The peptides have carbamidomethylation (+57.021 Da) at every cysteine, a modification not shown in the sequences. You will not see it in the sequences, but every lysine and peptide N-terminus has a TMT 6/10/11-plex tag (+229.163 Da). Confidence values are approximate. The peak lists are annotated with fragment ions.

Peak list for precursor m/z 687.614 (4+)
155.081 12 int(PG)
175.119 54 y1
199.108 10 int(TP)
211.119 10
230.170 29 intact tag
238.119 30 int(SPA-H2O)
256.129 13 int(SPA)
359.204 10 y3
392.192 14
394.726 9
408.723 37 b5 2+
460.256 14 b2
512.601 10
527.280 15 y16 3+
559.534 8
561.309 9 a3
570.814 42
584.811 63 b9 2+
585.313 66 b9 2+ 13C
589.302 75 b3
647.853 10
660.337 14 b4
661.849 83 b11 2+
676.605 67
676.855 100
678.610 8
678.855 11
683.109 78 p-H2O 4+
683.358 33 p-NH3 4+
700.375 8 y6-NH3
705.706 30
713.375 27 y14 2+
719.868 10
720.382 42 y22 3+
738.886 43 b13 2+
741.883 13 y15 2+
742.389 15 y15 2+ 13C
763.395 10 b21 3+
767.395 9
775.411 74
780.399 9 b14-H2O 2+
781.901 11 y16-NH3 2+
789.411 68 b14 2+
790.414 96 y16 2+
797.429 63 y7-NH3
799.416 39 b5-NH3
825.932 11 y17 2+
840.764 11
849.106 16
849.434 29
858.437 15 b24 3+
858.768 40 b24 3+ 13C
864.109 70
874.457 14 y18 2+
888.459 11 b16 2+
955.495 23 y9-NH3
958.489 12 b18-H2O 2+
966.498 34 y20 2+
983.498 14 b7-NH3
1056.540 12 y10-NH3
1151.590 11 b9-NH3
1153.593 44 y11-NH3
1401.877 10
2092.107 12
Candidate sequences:
#1 TEEARPSPAPGPGTPTGTPTRTPSR (prob. 99%)
PTMs: only the fixed ones; Formula: C113[13C]4H192N35[15N]O40; Calculated mass: 2746.4201 Da; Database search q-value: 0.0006; Organism: Homo sapiens

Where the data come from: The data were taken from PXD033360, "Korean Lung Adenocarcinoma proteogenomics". The sample originates from Homo sapiens. Conditions of this sample: material: lung tissue; clinical group: never-smoker lung adenocarcinoma without EGFR or ALK alteration; extract: tryptic peptides, high-pH reversed-phase fraction, global proteome; fraction: 14. Digestion protease: trypsin. Instrument = Q Exactive; fragmentation = HCD.